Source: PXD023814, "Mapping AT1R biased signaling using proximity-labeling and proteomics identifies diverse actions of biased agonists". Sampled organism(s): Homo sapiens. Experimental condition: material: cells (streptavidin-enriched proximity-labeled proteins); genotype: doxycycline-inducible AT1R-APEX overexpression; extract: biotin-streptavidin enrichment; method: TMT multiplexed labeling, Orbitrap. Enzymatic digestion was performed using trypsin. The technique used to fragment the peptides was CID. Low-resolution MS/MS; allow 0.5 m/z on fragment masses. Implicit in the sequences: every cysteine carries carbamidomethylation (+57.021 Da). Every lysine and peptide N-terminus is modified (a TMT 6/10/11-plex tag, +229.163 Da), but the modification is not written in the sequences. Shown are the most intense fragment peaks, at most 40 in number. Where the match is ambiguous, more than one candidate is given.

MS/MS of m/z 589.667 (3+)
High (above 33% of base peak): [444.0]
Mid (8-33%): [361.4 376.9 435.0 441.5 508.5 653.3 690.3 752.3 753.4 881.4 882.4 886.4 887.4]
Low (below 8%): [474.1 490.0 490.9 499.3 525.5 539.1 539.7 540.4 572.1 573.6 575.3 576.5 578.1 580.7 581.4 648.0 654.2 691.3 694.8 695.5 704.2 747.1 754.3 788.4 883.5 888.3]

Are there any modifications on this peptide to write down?
No, none.

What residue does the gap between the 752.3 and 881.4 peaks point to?
A gap of 129.1 fits glutamate (E), residue mass 129.0.

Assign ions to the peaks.
- y3, 361.4
- b4^2+, 376.9
- b5^2+, 441.5
- y8^2+, 444.0
- y9^2+, 508.5
- y5, 575.3
- b3, 653.3
- b3 iso1, 654.2
- y6, 690.3
- y6 iso1, 691.3
- b4, 752.3
- b5, 881.4
- b5 iso1, 882.4
- y8, 886.4
- y8 iso1, 887.4

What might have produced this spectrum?
1. YFLVEPVDTLSVR	99%

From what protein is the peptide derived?
Neogenin (NEO1, Q92859), residues 54 to 66.

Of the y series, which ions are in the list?
y3, y5, y6, y8 and y9.

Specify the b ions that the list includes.
b3, b4 and b5.

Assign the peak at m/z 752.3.
At m/z 752.3 the ion is b4, which denotes the first 4 residues (YFLV), charge 1+.